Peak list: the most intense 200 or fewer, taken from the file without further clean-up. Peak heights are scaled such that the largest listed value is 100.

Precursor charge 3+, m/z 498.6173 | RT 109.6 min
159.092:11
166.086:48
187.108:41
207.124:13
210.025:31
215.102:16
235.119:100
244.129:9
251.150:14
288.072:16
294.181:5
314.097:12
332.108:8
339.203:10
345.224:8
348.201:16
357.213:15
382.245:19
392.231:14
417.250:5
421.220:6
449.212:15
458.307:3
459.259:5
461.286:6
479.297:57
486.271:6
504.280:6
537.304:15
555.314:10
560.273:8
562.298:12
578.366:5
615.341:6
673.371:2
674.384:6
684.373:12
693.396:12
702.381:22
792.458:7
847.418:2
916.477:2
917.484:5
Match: DKLPTFVDVPHLL
P(correct): 0.99
Competing matches: none in contention
PTMs: none
Formula: C71H112N16O19
Monoisotopic mass: 1492.8290 Da
Mass error: +0.7 ppm
Share of listed intensity explained: 39%
Protein: Complement C4 (LOC106573398, A0ABM3EVL7)
Position in protein: 90-102
Species: Salmo salar
Precursor neutral mass: 1492.830 Da
Identified fragments:
ion	m/z
y_4	479.297
b_6	702.381
y_3	382.245
int PHL	348.201
int DVPH	449.212
b_3	357.213
b_5-H2O	537.304
b_6-H2O	684.373
y_6	693.396
b_5	555.314
b_3-H2O	339.203
b_2	244.129
int PTFVD	560.273
y_7	792.458
y_4-H2O	461.286
a_6	674.384
y_5	578.366
int LPTF	459.259
b_8	916.477

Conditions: Sampled organism(s): Salmo salar. Sample details: material: blood plasma. The digestion used trypsin. The measurements were made on Q Exactive.